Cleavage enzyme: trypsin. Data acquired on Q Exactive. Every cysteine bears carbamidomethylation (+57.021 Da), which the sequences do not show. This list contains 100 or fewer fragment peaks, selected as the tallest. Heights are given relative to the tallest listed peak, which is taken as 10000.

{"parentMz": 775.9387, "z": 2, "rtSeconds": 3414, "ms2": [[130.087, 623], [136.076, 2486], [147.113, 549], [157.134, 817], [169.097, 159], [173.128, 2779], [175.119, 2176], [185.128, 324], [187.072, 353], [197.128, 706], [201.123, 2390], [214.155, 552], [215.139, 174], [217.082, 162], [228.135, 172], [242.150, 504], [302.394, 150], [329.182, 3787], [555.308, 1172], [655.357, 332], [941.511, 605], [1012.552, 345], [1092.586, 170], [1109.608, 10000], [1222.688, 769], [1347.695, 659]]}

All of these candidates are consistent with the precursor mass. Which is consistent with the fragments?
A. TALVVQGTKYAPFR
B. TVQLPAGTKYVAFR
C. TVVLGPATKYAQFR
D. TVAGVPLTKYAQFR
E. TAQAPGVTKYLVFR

TVQLPAGTKYVAFR (B). Ion matches (b and y): 1 for A, 9 for B, 2 for C, 4 for D and 1 for E.

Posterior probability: 0.99
Explained peaks: 136.076 Y immonium, 169.097 internal PA, 173.128 a2, 175.119 y1, 201.123 b2, 214.155 internal QL-28, 228.135 internal VQ, 242.150 internal QL, 329.182 b3, 555.308 y10(2+), 655.357 y5, 941.511 y8, 1012.552 y9, 1092.586 y10-17, 1109.608 y10, 1222.688 y11